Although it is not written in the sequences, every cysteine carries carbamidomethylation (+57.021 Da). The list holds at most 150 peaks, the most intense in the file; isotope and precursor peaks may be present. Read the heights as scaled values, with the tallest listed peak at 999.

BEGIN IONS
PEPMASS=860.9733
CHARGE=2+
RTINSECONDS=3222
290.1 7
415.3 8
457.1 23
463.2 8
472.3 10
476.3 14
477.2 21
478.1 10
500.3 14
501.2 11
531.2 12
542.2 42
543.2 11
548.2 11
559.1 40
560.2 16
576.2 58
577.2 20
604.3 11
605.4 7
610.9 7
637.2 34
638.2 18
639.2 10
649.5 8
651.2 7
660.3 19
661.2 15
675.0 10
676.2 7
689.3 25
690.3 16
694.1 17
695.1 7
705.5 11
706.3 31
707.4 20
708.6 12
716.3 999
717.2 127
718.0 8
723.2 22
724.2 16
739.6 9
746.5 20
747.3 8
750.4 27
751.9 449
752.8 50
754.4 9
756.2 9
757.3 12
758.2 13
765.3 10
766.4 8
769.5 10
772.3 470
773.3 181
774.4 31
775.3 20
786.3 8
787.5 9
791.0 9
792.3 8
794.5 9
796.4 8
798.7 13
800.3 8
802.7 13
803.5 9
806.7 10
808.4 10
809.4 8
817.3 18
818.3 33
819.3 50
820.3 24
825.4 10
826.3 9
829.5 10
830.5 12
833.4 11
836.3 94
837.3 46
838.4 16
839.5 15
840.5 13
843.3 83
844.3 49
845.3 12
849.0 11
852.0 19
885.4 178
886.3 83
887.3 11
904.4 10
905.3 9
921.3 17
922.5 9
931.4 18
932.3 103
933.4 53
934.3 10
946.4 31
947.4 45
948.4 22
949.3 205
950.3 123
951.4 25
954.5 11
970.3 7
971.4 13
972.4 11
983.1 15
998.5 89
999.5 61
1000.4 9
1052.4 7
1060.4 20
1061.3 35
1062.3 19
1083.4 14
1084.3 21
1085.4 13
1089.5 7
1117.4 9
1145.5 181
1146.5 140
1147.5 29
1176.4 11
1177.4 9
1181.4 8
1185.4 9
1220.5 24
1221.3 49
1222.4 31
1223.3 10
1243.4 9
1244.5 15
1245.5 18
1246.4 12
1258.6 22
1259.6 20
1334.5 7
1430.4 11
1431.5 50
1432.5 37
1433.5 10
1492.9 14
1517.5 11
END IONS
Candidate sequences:
1) GYNQIFIIPAGATSIR [99%]
Modifications: none; Error: +0.7 ppm; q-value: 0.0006; Organism: Mus musculus; Precursor neutral mass: 1719.932 Da
Ion assignments:
mz,ion
772.3,y8
885.4,y9 +I
998.5,y10 +I
1145.5,y11 +F
1258.6,y12 +I
576.2,b5
723.2,b6 +F
836.3,b7 +I
949.3,b8 +I
559.1,b5-NH3
706.3,b6-NH3
818.3,b7-H2O
819.3,b7-NH3
932.3,b8-NH3
560.2,b5-NH3 isotope
577.2,b5 isotope
773.3,y8 isotope
820.3,b7-NH3 isotope
837.3,b7 isotope
886.3,y9 isotope
933.4,b8-NH3 isotope
950.3,b8 isotope
999.5,y10 isotope
1146.5,y11 isotope
1259.6,y12 isotope

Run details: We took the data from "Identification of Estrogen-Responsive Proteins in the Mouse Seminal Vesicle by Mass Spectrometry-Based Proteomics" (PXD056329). The biological material was derived from Mus musculus. Conditions of this sample: strain: CD-1; material: seminal vesicle; health: orchidectomized; treatment: vehicle (corn oil); time: 5 days daily injection, 24 h after last dose. The protein sample was treated with trypsin for digestion. Measurements were performed with LTQ Orbitrap Velos as the instrument. Expect fragment mass errors of up to 0.5 m/z.